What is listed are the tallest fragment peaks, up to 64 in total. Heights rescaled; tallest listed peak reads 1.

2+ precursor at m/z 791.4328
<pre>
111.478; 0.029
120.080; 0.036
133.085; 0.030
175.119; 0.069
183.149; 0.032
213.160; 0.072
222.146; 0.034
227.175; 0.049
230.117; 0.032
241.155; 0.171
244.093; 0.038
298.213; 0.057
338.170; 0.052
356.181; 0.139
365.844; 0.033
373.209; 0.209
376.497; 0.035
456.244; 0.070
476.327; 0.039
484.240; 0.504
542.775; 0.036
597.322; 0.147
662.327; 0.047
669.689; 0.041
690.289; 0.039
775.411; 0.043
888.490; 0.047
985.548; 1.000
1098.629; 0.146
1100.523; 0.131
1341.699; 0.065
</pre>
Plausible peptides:
1. [+26.0157]-LTDQLPLIIVC[+57.0215]DR | strong, 90%
Error: -5.4 ppm
Explained intensity: 75%
Bonds covered: 8 of 12
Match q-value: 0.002
Observed mass: 1580.851 Da
Residues whose order the peaks leave open: L1-T2, I9-D12
Fragment ions:
| m/z | ion |
|---|---|
| 175.119 | y(1) |
| 662.327 | y(5) |
| 775.411 | y(6) |
| 888.490 | y(7) |
| 985.548 | y(8) |
| 1098.629 | y(9) |
| 241.155 | b(2) |
| 356.181 | b(3) |
| 484.240 | b(4) |
| 597.322 | b(5) |
| 338.170 | b(3)-H2O |
| 213.160 | a(2) |
| 456.244 | a(4) |
| 227.175 | internal-LI |
| 244.093 | internal-DQ |

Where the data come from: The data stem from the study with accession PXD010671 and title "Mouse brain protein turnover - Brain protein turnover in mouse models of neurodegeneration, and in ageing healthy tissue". The sample comes from Mus musculus. The sample: medium: heavy lysine (13C6-lysine) diet. Digestion was done with trypsin. Instrument: Q Exactive; fragmentation: HCD.